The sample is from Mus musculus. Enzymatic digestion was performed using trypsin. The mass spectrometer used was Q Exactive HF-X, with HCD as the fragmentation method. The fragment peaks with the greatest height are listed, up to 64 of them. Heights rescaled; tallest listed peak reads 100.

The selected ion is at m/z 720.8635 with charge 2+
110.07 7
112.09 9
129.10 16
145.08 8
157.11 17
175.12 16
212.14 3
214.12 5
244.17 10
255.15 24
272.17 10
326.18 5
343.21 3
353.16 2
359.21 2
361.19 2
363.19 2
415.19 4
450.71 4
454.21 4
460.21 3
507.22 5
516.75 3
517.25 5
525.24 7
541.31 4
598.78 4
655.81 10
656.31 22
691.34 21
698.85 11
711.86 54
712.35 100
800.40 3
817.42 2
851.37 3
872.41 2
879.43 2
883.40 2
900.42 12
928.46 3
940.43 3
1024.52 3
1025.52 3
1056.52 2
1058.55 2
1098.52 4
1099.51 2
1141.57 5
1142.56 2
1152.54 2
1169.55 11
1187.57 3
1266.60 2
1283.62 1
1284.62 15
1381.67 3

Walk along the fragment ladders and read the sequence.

Precursor m/z 720.8635 at 2+ works out to 1439.712 Da neutral mass.

y ladder from the C-terminus, baseline water + proton = 19.018:
y1 175.12: +156.10 = R
y2 272.17: +97.05 = P
y3 343.21: +71.04 = A
y5 541.31: +198.10 = maybe P + T; order not shown
y7 800.40: +259.09 = maybe M + Q; order not shown
y8 928.46: +128.06 = Q
y9 1056.52: +128.06 = Q
y10 1187.57: +131.05 = M
y11 1284.62: +97.05 = P
Interval from the last y ion to the full peptide (MH+): 156.10 = R

Here is the b series, read from the N-terminus and starting from a proton (1.007):
b? 900.42: +899.41 = a gap, left open
b? 1098.52: +198.10 = maybe P + T; order not shown
b? 1169.55: +71.03 = A
b? 1266.60: +97.05 = P
Delta mass, final b ion to full peptide (MH+ minus water): 156.11 = R

Result: RPMQQ[259.09 Da][198.10 Da]APR, incomplete where a mass is shown.

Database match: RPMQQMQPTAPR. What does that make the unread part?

259.09 Da is MQ, whose residues add up to 259.099.
198.10 Da is PT, whose residues add up to 198.100.
Total: 1439.713 Da calculated, 1439.712 Da from the precursor.

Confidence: 99%
Peak identities: y1 at 175.12, y2 at 272.17, y3 at 343.21, y5 at 541.31, y7 at 800.40, y8 at 928.46, y9 at 1056.52, y10 at 1187.57, y11 at 1284.62, b7 at 900.42, b7^2 at 450.71, b9 at 1098.52, b10 at 1169.55, b11 at 1266.60, y1-H2O at 157.11, y2-NH3 at 255.15, y3-NH3 at 326.18, b7-NH3 at 883.40, b10-NH3 at 1152.54, precursor-H2O^2 at 711.86, precursor-NH3^2 at 712.35, imm. R-NH3 at 112.09